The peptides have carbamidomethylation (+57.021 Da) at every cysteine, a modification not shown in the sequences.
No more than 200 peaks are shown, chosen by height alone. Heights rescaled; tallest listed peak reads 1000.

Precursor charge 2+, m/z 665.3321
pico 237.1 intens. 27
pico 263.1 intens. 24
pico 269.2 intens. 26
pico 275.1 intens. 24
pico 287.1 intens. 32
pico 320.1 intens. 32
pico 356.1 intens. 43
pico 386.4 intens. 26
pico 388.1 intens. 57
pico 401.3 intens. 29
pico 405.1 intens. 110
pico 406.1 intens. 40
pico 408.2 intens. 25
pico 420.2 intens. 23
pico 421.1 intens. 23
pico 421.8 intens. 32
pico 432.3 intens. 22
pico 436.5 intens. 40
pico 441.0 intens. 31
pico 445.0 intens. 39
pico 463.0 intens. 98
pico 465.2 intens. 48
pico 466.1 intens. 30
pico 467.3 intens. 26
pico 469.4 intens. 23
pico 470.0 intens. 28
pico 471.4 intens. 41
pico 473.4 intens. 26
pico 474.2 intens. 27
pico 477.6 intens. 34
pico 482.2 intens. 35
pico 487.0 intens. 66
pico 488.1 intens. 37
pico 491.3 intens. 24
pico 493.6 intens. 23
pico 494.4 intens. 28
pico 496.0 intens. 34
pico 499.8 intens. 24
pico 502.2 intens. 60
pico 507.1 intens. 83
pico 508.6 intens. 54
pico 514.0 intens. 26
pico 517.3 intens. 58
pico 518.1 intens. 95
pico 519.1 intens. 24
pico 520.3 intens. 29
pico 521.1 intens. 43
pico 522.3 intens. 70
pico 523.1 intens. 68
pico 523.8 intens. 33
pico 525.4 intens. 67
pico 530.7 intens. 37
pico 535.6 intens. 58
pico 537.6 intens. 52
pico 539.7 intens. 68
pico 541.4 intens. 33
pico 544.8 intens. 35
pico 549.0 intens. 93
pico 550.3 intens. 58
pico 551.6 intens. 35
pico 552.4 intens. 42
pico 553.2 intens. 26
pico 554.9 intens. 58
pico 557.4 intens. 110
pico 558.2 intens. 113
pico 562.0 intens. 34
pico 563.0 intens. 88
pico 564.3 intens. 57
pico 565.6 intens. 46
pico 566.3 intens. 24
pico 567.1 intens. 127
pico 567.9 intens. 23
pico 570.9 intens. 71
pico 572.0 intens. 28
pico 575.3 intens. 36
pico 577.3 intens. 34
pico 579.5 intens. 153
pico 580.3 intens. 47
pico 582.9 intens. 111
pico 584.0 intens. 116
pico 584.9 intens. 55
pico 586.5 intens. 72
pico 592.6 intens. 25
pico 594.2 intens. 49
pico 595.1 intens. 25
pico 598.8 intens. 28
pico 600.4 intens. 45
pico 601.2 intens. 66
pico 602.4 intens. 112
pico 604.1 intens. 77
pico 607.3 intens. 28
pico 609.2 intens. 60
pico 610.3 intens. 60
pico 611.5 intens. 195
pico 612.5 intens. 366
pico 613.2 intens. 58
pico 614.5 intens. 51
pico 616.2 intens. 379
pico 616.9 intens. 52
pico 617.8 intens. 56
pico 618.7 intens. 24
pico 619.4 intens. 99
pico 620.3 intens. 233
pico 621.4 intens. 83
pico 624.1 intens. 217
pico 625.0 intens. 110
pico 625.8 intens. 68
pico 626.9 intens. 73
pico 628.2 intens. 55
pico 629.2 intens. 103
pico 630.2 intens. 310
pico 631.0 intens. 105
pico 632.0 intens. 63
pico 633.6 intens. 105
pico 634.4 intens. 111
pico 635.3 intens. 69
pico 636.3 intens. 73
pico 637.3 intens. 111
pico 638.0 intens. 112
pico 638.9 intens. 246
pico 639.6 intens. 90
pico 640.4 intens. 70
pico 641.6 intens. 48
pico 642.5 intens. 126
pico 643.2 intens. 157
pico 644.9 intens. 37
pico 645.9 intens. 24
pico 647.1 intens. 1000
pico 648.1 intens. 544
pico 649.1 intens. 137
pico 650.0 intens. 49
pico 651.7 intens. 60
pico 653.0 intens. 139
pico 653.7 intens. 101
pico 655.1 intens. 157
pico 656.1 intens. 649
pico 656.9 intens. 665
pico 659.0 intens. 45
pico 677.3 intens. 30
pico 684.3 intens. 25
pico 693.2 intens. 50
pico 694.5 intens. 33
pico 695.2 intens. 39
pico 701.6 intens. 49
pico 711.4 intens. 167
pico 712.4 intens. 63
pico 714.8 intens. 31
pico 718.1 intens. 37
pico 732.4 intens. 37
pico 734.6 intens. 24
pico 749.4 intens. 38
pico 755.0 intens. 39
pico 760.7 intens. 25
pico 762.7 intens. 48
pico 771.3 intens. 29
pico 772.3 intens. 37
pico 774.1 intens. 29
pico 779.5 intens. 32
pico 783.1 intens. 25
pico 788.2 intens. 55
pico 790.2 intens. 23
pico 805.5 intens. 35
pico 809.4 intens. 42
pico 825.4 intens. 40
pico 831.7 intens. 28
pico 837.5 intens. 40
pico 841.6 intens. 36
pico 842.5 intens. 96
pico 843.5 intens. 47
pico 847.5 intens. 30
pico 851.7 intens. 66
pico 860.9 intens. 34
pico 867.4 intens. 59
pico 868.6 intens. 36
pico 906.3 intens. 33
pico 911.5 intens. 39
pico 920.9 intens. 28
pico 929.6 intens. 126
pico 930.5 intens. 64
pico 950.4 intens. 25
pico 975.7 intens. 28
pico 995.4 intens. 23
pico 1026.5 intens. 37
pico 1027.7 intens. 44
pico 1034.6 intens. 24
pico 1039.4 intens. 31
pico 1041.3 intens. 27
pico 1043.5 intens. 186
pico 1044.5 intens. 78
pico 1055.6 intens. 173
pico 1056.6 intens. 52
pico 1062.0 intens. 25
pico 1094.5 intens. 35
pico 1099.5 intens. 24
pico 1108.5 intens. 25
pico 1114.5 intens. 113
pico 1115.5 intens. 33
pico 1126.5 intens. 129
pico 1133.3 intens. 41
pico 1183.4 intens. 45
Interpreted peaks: 269.2 [b3-H2O], 275.1 [y3], 287.1 [b3], 401.3 [b4], 525.4 [y5], 558.2 [y11++], 602.4 [b6-NH3], 612.5 [y6], 619.4 [b6], 656.1 [p-H2O++], 711.4 [y7], 712.4 [y7 13C], 842.5 [y8], 843.5 [y8 13C], 929.6 [y9], 930.5 [y9 13C], 1043.5 [y10], 1044.5 [y10 13C], 1055.6 [b10], 1056.6 [b10 13C], 1114.5 [y11], 1115.5 [y11 13C], 1126.5 [b11]
First choice: TNANSMVSHIAGK
ID confidence: confident, 99%
Runners-up: none close
Modified residues: none
Precursor error: -0.8 ppm
Backbone bonds with an ion: 9 of 12
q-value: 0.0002
Measured neutral mass: 1328.650 Da

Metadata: Cleaved with trypsin. Spectra were acquired by CID fragmentation. Fragments were measured at unit resolution, so match them within 0.5 m/z.